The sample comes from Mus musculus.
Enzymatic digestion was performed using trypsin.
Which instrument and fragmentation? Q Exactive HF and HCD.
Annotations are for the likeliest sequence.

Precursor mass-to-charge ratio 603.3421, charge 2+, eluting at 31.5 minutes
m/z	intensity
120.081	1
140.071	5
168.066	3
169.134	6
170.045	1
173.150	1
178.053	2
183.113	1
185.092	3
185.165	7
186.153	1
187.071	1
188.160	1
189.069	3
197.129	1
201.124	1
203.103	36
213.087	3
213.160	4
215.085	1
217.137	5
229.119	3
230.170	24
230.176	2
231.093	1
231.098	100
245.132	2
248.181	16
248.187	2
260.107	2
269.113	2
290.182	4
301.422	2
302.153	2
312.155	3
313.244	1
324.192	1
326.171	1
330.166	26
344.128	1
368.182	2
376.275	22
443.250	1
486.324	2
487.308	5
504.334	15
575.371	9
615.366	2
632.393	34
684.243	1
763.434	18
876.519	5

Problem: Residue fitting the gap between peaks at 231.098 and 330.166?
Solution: Difference 99.068, in line with valine (V) (residue mass 99.068).

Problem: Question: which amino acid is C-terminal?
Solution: K (lysine).

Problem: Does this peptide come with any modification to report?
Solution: Yes. Reportable: a TMT 6/10/11-plex tag on K9.

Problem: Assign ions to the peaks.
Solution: 185.165 is int VL-CO, 189.069 is int MG, 201.124 is int EV-CO, 203.103 is a2, 213.087 is b2-H2O, 213.160 is int VL, 217.137 is int LM-CO, 229.119 is int EV, 230.170 is tag ion, 231.098 is b2, 245.132 is int LM, 260.107 is int MGA, 302.153 is int LMG, 312.155 is b3-H2O, 330.166 is b3, 376.275 is y1, 443.250 is b4, 486.324 is y2-H2O, 487.308 is y2-NH3, 504.334 is y2, 575.371 is y3, 615.366 is y4-NH3, 632.393 is y4, 763.434 is y5, 876.519 is y6

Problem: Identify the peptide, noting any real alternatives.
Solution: TEVLMGAQK(tmt) (0.99)

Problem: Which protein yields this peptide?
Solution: Laminin subunit beta-2 (Lamb2, Q61292), residues 1369 to 1377.

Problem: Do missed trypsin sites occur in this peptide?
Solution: Missed cleavages: none.

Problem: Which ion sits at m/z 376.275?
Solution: The peak at m/z 376.275 is the ion y1, which here means the last residue (K), charge 1+.